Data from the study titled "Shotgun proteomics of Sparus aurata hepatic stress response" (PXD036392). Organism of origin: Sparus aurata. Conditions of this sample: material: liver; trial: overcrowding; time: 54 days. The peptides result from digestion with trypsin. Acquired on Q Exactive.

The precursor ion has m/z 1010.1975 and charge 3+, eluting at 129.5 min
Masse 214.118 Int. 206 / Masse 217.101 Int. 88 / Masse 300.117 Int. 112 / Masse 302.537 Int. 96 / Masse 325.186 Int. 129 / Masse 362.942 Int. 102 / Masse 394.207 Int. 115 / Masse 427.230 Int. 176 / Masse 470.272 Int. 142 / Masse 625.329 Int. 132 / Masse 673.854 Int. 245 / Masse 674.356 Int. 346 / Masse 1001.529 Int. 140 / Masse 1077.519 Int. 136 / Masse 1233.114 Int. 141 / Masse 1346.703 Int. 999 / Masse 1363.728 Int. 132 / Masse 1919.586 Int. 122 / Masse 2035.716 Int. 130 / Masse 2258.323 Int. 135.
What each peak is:
- y11^2+, 625.329
- y12 +P, 1346.703
- y12^2+, 673.854
- y18^2+, 1001.529
- b3 +AAA, 214.118
- int PLN, 325.186
- y12^2+ isotope, 674.356
Interpretation: AAAAGGVTTIVDMPLNSIPPTTTLGNFRDK
Match confidence: 0.60
Neutral mass: 3027.571 Da